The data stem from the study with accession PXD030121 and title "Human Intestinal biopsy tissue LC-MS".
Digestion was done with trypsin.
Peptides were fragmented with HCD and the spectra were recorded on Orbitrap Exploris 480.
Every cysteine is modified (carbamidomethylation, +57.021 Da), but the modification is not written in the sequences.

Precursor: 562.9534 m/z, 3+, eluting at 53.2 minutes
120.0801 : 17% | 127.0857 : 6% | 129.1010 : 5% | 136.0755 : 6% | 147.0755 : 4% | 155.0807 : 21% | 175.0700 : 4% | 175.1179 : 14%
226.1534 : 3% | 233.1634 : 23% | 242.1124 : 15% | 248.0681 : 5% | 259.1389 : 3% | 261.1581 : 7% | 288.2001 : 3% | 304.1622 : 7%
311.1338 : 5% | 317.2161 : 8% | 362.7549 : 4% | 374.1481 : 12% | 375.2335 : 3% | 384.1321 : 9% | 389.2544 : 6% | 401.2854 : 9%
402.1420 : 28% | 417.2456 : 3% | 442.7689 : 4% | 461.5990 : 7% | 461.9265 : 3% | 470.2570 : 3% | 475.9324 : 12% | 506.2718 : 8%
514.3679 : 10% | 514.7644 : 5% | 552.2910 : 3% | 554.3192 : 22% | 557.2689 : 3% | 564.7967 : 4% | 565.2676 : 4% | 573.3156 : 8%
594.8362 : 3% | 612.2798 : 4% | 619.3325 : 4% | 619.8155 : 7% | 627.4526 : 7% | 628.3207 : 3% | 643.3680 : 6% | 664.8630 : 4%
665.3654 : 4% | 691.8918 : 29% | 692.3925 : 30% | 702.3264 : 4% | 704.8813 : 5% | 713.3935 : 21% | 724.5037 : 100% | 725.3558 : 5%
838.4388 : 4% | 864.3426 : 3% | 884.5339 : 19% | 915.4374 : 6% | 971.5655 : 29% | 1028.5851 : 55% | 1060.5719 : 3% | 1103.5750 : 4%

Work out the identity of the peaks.
- y1, 175.1179
- y2, 304.1622
- y5, 565.2676
- y6, 702.3264
- y8, 915.4374
- y9^2, 514.7644
- y11^2, 628.3207
- b2, 175.0700
- y11-17^2, 619.8155
- a2, 147.0755
- Imm-F, 120.0801

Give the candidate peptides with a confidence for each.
{"SSSGLQVLNVHFGGER": 0.99}

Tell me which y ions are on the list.
y1, y2, y5, y6, y8, y9 and y11.

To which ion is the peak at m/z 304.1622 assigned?
m/z 304.1622 = y2; the last 2 residues (ER), charge 1+.